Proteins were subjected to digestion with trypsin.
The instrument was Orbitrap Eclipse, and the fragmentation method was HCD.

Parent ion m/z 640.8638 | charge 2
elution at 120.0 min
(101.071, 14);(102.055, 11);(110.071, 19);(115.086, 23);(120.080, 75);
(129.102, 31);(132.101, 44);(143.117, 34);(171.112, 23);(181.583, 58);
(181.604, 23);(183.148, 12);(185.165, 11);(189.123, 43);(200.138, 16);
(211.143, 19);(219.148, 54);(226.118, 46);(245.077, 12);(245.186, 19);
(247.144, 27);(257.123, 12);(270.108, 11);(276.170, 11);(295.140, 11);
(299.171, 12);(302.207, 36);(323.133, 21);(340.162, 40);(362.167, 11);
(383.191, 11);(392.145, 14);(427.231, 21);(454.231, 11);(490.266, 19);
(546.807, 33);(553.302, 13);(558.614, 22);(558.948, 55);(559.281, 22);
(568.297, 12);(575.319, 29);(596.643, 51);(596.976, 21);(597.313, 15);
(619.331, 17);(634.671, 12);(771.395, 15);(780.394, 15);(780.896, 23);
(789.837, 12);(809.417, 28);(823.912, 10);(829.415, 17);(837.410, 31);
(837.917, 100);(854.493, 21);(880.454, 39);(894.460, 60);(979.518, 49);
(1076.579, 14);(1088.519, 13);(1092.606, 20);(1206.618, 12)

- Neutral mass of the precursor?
  Mass (neutral) 1279.713 Da, computed as (m/z − 1.00728) × 2.

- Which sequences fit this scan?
  AVQQPDGLAVLGI (secure)

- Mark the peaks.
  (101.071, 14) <imm. Q>;(102.055, 11) <?>;(110.071, 19) <?>;(115.086, 23) <?>;(120.080, 75) <?>;
(129.102, 31) <?>;(132.101, 44) <y1>;(143.117, 34) <a2>;(171.112, 23) <b2>;(181.583, 58) <?>;
(181.604, 23) <?>;(183.148, 12) <?>;(185.165, 11) <?>;(189.123, 43) <y2>;(200.138, 16) <?>;
(211.143, 19) <?>;(219.148, 54) <?>;(226.118, 46) <?>;(245.077, 12) <?>;(245.186, 19) <?>;
(247.144, 27) <?>;(257.123, 12) <?>;(270.108, 11) <PDG internal>;(276.170, 11) <?>;(295.140, 11) <?>;
(299.171, 12) <b3>;(302.207, 36) <y3>;(323.133, 21) <?>;(340.162, 40) <?>;(362.167, 11) <?>;
(383.191, 11) <PDGL internal>;(392.145, 14) <?>;(427.231, 21) <b4>;(454.231, 11) <PDGLA internal>;(490.266, 19) <?>;
(546.807, 33) <?>;(553.302, 13) <?>;(558.614, 22) <?>;(558.948, 55) <?>;(559.281, 22) <?>;
(568.297, 12) <?>;(575.319, 29) <?>;(596.643, 51) <?>;(596.976, 21) <?>;(597.313, 15) <?>;
(619.331, 17) <?>;(634.671, 12) <?>;(771.395, 15) <?>;(780.394, 15) <?>;(780.896, 23) <?>;
(789.837, 12) <?>;(809.417, 28) <b8>;(823.912, 10) <?>;(829.415, 17) <?>;(837.410, 31) <?>;
(837.917, 100) <?>;(854.493, 21) <y9>;(880.454, 39) <b9>;(894.460, 60) <?>;(979.518, 49) <b10>;
(1076.579, 14) <?>;(1088.519, 13) <?>;(1092.606, 20) <b11>;(1206.618, 12) <?>

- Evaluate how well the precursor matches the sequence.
  The error is -0.4 ppm, given a calculated m/z of 640.8641.

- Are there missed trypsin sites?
  No missed cleavages.

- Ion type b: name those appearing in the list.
  b2, b3, b4, b8, b9, b10 and b11.